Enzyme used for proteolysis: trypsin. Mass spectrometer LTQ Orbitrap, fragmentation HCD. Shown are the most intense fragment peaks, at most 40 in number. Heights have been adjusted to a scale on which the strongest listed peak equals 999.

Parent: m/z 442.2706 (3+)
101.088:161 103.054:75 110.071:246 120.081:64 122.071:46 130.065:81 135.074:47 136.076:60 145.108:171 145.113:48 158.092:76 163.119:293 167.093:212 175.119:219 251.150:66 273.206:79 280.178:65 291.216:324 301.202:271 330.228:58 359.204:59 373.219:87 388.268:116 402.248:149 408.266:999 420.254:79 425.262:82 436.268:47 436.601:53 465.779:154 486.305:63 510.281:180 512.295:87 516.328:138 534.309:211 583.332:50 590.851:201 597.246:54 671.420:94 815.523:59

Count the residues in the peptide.
Its length is 9 residues.

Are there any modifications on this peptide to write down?
The answer is yes: an iTRAQ 4-plex tag on the N-terminus, deamidation on N3 and an iTRAQ 4-plex tag on K5.

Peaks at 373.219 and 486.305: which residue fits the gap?
For a gap of 113.086, the match is leucine or isoleucine (L/I), with residue mass 113.084.

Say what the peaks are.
{"y1": 175.119, "y3": 373.219, "y4": 486.305, "y6": 815.523, "y6^2+": 408.266, "y7^2+": 465.779, "y8^2+": 534.309, "b3": 510.281, "b5^2+": 420.254, "y1-17": 158.092, "precursor-18^3+": 436.268, "precursor-17^3+": 436.601, "int GK[iTRAQ4plex]": 330.228, "Imm-H": 110.071, "intact tag": 145.108}

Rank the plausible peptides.
[iTRAQ4plex]-LHN[Deamidated]GK[iTRAQ4plex]LPTR - 0.99

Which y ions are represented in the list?
y1, y3, y4, y6, y7 and y8.

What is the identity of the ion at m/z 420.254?
Identity of m/z 420.254: b5^2+ - the first 5 residues (LHNGK), charge 2+.